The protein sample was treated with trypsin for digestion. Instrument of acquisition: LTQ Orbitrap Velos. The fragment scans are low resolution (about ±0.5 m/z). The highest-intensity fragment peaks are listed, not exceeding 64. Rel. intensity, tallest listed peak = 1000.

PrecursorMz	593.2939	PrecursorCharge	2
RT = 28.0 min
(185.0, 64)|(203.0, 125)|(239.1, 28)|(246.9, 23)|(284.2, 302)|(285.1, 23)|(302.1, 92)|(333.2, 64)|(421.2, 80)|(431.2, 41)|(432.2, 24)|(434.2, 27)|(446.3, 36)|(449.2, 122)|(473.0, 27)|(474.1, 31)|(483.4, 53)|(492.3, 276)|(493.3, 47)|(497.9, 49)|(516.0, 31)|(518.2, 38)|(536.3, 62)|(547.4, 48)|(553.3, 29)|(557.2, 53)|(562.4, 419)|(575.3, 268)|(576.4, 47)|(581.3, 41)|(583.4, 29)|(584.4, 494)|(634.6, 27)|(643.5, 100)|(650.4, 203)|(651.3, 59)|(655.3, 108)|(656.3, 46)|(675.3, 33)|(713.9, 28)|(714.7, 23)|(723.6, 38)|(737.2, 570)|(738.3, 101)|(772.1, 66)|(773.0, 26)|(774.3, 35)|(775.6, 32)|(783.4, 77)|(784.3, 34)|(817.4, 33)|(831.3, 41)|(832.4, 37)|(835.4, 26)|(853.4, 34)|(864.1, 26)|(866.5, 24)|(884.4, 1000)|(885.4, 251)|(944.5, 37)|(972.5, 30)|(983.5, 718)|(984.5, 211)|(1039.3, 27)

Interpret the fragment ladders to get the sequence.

The 2+ precursor ion, m/z 593.2939, has neutral mass 1184.573 Da.

y ions in order from the C-terminus, measured from water plus a proton (19.018):
y(n) 333.2: +314.2 = a gap that could be K/Q + W
y(n) 446.3: +113.1 = L/I
y(n) 547.4: +101.1 = T
y(n) 650.4: +103.0 = C
y(n) 737.2: +86.8 = S
y(n) 884.4: +147.2 = F
y(n) 983.5: +99.1 = V
From: last y ion; to: whole peptide (MH+); difference: 202.1 = a gap that could be A + M, or D + S, or T + T

The b ions, taken from the N-terminus, build up from a proton (1.007):
b2 203.0: +202.0 = a gap that could be A + M, or D + S, or T + T
b3 302.1: +99.1 = V
b4 449.2: +147.1 = F
b5 536.3: +87.1 = S
b(n) 853.4: +317.1 = a gap that could be M + W
Mass difference, last b ion to MH+ minus H2O: 314.2 = a gap that could be K/Q + W

Result: {202.0}VFSCTL{314.2}, incomplete where a mass is shown. Read L as L or I.

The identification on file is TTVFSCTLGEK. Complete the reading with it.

TT accounts for the 202.0 gap (calc. 202.095).
GEK accounts for the 314.2 gap (calc. 314.159).
The whole peptide comes to 1184.575 Da, against 1184.573 measured.

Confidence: secure, 99%
Peaks accounted for: 185.0 = b2-H2O, 203.0 = b2, 284.2 = b3-H2O, 302.1 = b3, 333.2 = y3, 421.2 = a4, 431.2 = b4-H2O, 446.3 = y4, 449.2 = b4, 492.3 = y9^2+, 518.2 = b5-H2O, 536.3 = b5, 547.4 = y5, 584.4 = precursor-H2O^2+, 650.4 = y6, 651.3 = y6 13C, 737.2 = y7, 738.3 = y7 13C, 835.4 = b8-H2O, 853.4 = b8, 866.5 = y8-H2O, 884.4 = y8, 885.4 = y8 13C, 983.5 = y9, 984.5 = y9 13C